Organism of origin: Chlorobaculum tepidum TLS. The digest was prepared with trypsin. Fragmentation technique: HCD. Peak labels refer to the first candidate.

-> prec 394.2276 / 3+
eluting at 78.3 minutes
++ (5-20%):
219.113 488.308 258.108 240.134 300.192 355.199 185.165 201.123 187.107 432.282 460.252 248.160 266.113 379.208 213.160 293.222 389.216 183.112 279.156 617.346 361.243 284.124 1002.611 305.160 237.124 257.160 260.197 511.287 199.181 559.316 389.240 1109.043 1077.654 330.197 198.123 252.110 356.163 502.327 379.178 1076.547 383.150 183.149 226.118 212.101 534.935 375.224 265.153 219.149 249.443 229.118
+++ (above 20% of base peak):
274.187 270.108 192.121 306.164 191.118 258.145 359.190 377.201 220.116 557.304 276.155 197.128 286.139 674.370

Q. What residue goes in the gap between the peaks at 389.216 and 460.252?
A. The difference is 71.036, which corresponds to alanine (A), residue mass 71.037.

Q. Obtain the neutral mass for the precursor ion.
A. It is 1179.661 Da, since (m/z − 1.00728) × 3 gives that value.

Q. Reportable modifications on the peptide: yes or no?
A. The answer is no.

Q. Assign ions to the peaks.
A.
ion	m/z
y2-17	257.160
y2	274.187
y5^2	279.156
y3	389.216
y4	460.252
b5	511.287
y5	557.304

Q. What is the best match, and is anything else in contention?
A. LKPGDIPADVR
Probability: 99%

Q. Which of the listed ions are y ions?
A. y2, y3, y4 and y5.

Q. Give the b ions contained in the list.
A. b5.

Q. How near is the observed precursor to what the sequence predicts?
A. The calculated m/z equals 394.2277; accordingly, the error equals -0.2 ppm.

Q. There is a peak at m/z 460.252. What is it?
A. The ion observed at m/z 460.252 is y4. It represents the last 4 residues (ADVR), charge 1+.